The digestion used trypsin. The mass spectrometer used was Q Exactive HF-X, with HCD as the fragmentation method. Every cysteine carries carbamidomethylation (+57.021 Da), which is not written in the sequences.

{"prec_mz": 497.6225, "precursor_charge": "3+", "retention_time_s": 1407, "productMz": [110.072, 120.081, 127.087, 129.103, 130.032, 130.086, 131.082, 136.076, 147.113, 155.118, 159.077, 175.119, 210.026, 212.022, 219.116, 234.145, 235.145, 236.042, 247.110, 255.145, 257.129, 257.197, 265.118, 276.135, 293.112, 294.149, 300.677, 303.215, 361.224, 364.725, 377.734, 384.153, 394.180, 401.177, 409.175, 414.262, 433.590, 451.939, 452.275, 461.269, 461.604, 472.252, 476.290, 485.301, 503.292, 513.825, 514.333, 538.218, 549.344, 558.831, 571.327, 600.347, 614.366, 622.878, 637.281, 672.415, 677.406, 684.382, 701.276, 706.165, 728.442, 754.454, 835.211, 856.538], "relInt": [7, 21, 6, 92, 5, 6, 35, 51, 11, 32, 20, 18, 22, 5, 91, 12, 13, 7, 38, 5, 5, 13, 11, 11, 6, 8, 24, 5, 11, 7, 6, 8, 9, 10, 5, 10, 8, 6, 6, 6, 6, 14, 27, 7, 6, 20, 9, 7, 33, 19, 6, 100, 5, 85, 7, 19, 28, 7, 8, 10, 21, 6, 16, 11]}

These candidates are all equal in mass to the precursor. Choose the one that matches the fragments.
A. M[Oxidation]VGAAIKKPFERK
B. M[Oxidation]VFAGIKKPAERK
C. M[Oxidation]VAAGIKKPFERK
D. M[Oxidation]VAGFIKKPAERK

Chosen: B (M[Oxidation]VFAGIKKPAERK).

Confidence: 0.99
Fragment assignments:
120.081 imm(F)
129.103 y1-18
130.086 y1-17
147.113 y1
219.116 a2
247.110 b2
257.197 internal KK
276.135 internal FAG
300.677 y5^2+
303.215 y2
364.725 y6^2+
394.180 b3
476.290 precursor-64^3+
503.292 y4
513.825 y9^2+
549.344 y10^2+
571.327 b6-64
600.347 y5
614.366 y11-17^2+
622.878 y11^2+
672.415 y12^2+
728.442 y6
856.538 y7